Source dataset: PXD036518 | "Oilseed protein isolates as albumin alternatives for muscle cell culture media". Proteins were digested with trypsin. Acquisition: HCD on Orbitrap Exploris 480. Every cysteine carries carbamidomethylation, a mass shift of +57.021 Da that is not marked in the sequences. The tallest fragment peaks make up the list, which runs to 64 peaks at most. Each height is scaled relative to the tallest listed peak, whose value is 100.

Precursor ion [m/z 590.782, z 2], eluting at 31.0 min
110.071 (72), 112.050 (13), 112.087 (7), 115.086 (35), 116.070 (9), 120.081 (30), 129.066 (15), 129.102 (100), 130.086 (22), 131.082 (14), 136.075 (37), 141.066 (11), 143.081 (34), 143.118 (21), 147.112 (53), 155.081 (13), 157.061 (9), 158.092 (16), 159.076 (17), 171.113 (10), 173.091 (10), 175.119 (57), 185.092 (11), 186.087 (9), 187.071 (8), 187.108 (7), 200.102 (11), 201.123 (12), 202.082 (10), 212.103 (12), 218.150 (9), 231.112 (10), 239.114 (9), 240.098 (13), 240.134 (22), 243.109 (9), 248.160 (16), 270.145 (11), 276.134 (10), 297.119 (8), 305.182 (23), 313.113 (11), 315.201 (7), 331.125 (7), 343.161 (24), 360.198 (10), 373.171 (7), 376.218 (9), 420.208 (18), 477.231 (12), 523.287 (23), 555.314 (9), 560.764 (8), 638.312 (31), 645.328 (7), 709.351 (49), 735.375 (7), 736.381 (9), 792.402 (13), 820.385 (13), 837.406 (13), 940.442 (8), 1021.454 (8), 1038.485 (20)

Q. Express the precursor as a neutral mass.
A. 1179.549 Da [(m/z − 1.00728) × 2].

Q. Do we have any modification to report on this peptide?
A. Negative.

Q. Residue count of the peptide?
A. 11 amino acid residues.

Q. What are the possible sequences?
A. AASNQADFQTK, 99%

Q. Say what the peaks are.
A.
115.086: a2
120.081: imm. F
129.102: y1-H2O
130.086: y1-NH3
143.081: b2
147.112: y1
212.103: b3-H2O
248.160: y2
376.218: y3
523.287: y4
638.312: y5
709.351: y6
820.385: y7-NH3
837.406: y7
1021.454: y9-NH3
1038.485: y9

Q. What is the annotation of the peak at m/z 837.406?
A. At m/z 837.406 the ion is y7, which denotes the last 7 residues (QADFQTK), charge 1+.